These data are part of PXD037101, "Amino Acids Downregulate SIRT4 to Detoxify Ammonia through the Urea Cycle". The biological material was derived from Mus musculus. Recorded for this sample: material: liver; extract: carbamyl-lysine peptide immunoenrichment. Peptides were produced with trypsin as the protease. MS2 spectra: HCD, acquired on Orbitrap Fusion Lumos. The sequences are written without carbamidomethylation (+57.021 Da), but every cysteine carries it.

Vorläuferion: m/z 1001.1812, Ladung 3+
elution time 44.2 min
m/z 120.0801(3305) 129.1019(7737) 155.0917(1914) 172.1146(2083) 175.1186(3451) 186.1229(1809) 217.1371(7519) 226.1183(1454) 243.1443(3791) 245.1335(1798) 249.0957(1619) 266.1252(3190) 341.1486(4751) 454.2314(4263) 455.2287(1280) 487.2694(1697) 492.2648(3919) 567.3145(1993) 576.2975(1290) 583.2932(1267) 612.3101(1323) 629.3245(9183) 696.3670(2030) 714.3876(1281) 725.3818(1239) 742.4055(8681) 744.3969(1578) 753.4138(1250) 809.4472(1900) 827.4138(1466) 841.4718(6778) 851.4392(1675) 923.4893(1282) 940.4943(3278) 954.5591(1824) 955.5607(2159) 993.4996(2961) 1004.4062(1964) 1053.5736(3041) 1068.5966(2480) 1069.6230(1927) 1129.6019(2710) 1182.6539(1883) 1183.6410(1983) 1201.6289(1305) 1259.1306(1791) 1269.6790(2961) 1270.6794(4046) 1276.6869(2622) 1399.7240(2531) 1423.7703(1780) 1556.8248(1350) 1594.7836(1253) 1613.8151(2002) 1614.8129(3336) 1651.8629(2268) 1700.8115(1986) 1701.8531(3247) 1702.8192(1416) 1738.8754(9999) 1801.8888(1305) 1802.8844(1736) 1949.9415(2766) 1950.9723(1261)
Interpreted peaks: {"175.1186": "y1+ +R", "492.2648": "y4+ +SMV", "629.3245": "y5+ +H", "742.4055": "y6+ +I", "841.4718": "y7+ +V", "954.5591": "y8+ +L", "1068.5966": "y9+ +N", "1182.6539": "y10+ +N", "1269.6790": "y11+ +S", "1613.8151": "y15+", "1700.8115": "y16+ +S", "1801.8888": "y17+ +T", "245.1335": "b2+ +MI", "487.2694": "b5+ +GGK", "827.4138": "b8+ +PQD", "940.4943": "b9+ +I", "1053.5736": "b10+ +I", "725.3818": "y6-NH3+", "1183.6410": "b11-NH3+", "1802.8844": "b18-NH3+", "217.1371": "a2+", "186.1229": "int. GK", "226.1183": "int. PQ", "243.1443": "int. GGK", "341.1486": "int. PQD", "454.2314": "int. PQDI", "567.3145": "int. PQDII", "714.3876": "int. PQDIIF", "120.0801": "imm F", "955.5607": "y8+ isotope", "1270.6794": "y11+ isotope", "1614.8129": "y15+ isotope"}
Best candidate: MIGGKPQDIIFTSGGTESNNLVIHSMVR
P(correct): 99%
Modified residues: none; Chemical formula: C129H213N37O41S2; Calculated mass: 3000.5161 Da; Mass error: +1.9 ppm; From protein: Selenocysteine lyase (Scly, Q9JLI6); Taxon: Mus musculus; Order not fixed by the main ion series: M1-I2, G3-K5, P6-D8, G14-E17, S25-V27